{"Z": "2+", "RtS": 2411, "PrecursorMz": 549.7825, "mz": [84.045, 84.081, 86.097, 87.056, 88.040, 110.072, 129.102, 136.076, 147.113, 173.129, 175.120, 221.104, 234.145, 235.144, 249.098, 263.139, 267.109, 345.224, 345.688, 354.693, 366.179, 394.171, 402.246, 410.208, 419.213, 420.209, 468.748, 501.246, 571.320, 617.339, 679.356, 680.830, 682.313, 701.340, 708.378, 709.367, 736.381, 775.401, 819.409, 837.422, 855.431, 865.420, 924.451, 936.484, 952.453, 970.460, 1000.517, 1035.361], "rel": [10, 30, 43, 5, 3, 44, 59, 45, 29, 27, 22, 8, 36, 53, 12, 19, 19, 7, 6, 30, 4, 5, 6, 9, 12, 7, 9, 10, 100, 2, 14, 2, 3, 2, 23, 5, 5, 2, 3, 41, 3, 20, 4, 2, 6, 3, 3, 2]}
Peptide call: LFRFDGESK
How sure: 99%
Competing matches: none
Mods: none
Precursor mass error: -0.1 ppm
Explained intensity: 40%
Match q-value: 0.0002
Protein match: E3 SUMO-protein ligase RanBP2 (Ranbp2, Q9ERU9)
Species: Mus musculus
Neutral mass: 1097.550 Da
Order taken from the database: L1-D5
Interpreted peaks: {"129.102": "y1-18", "86.097": "imm L/I", "837.422": "a7", "234.145": "y2", "84.081": "imm K-17", "147.113": "y1", "708.378": "a6", "865.420": "b7", "679.356": "b5", "84.045": "imm E-18", "420.209": "y4", "952.453": "b8", "736.381": "b6", "88.040": "imm D"}

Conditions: The biological source of the sample is Mus musculus. The sample: material: nuclear extract; extract: GFP-trap immunoprecipitate. Enzymatic digestion was performed using trypsin. Acquisition details: instrument Q Exactive HF-X, fragmentation HCD.